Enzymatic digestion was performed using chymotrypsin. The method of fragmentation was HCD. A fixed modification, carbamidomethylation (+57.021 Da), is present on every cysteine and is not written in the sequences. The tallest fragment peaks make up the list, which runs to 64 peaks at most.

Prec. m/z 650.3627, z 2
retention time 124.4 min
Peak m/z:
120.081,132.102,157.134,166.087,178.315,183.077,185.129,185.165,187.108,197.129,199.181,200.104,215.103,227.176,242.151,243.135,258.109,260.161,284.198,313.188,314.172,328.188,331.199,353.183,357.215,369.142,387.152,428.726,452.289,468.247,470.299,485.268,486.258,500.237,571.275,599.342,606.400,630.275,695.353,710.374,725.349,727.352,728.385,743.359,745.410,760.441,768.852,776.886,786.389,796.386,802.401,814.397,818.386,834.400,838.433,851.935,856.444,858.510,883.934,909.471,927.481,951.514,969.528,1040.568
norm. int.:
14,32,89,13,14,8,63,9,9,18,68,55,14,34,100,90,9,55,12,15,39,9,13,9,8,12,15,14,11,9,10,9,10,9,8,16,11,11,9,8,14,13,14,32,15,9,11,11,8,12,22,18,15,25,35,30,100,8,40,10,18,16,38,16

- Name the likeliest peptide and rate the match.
  LIGSVEEQLAQL
Est. probability: 0.99
Alternatives: none close

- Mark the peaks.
  132.102: y1 | 157.134: internal-LA-28 | 185.129: internal-LA | 187.108: internal-SV | 199.181: a2 | 200.104: internal-AQ | 227.176: b2 | 242.151: y2-18 | 243.135: y2-17 | 258.109: internal-EQ | 260.161: y2 | 284.198: b3 | 313.188: y3-18 | 314.172: y3-17 | 331.199: y3 | 357.215: internal-IGSV | 369.142: internal-EEQ-18 | 387.152: internal-EEQ | 452.289: b5-18 | 470.299: b5 | 500.237: internal-EEQL | 599.342: b6 | 710.374: b7-18 | 728.385: b7 | 838.433: b8-18 | 856.444: b8 | 951.514: b9-18 | 969.528: b9 | 1040.568: b10

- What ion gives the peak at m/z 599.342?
  mz=599.342; ion=b6; description=the first 6 residues (LIGSVE), charge 1+

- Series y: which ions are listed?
  y1, y2 and y3.